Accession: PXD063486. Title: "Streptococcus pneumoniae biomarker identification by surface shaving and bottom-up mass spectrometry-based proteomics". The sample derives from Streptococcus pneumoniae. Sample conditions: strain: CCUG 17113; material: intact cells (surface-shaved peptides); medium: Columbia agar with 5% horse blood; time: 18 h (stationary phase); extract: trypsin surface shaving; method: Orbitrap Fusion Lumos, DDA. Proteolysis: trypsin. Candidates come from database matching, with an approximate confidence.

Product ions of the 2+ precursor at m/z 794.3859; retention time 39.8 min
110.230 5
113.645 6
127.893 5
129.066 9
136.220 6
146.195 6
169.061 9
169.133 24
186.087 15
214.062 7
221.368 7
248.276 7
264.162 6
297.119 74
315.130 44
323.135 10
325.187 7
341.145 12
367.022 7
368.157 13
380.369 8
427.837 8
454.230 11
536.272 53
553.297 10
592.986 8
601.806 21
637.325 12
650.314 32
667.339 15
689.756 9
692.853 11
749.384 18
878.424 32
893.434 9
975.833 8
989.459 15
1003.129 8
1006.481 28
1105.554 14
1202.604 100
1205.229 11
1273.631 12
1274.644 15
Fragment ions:
| m/z | ion |
|---|---|
| 169.061 | b2-H2O+ |
| 186.087 | GQ internal |
| 297.119 | b3-H2O+ |
| 315.130 | b3+ |
| 323.135 | NPE-H2O internal |
| 325.187 | PVQ internal |
| 341.145 | NPE internal |
| 368.157 | b4-H2O+ |
| 454.230 | PVQE internal |
| 536.272 | y4+ |
| 553.297 | PVQEV internal |
| 601.806 | y10++ |
| 637.325 | y11++ |
| 650.314 | y5+ |
| 667.339 | PVQEVN internal |
| 749.384 | y6+ |
| 878.424 | y7+ |
| 989.459 | y8-NH3+ |
| 1006.481 | y8+ |
| 1105.554 | y9+ |
| 1202.604 | y10+ |
| 1273.631 | y11+ |
| 1274.644 | y11+ isotope |
Candidates, best first:
1. EGQAPVQEVNPEYK [99%]
PTMs: none | Molecular formula: C69H106N18O25 | Matched intensity: 77% | Backbone bonds with an ion: 8 of 13 | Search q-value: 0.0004 | Protein match: Zinc metalloprotease ZmpB (zmpB, Q8DQN5) | Residues: 347-360